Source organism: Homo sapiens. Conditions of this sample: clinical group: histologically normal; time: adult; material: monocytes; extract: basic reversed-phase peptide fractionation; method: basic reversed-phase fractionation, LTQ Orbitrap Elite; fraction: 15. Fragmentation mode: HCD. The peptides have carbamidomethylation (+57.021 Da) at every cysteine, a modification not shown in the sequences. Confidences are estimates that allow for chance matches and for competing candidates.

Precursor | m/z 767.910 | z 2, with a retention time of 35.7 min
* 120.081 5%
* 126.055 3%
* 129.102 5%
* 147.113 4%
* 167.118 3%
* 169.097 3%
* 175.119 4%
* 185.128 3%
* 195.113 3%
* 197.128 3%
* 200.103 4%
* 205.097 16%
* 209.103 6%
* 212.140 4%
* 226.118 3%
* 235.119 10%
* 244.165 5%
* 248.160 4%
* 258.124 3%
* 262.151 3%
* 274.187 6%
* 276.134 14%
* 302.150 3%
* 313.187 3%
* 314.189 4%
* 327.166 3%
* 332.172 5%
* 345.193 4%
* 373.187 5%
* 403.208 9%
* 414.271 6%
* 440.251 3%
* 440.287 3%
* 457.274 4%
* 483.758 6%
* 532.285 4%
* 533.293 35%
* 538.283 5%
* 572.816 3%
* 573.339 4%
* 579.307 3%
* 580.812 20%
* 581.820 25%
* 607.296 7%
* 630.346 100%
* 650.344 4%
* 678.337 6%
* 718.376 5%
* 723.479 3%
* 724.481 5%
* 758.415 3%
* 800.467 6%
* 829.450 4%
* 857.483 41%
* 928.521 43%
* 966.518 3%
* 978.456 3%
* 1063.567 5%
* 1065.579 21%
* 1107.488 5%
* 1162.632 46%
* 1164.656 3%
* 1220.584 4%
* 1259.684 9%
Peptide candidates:
1. FGAPPHAGGGIGLERV (prob. 0.99)
PTMs: none
Chemical formula: C69H107N21O19
Calculated monoisotopic mass: 1533.8052 Da
Intensity explained: 75%
Species: Homo sapiens
Residues whose order the peaks leave open: F1-G2, G9-I11, G12-E14, R15-V16
Annotation:
  274.19 y2
  573.34 y5
  800.47 y8
  857.48 y9
  928.52 y10
  1065.58 y11
  533.29 y11(2+)
  1162.63 y12
  581.82 y12(2+)
  1259.68 y13
  630.35 y13(2+)
  205.10 b2
  276.13 b3
  373.19 b4
  607.30 b6
  678.34 b7
  572.82 y12-H2O(2+)
  258.12 b3-H2O
  345.19 a4
  579.31 a6
  650.34 a7
  167.12 internal PP-CO
  169.10 internal AP
  195.11 internal PP
  209.10 internal HA
  226.12 internal GAP
  235.12 internal PH
  332.17 internal PPH
  403.21 internal APPH
  120.08 immonium F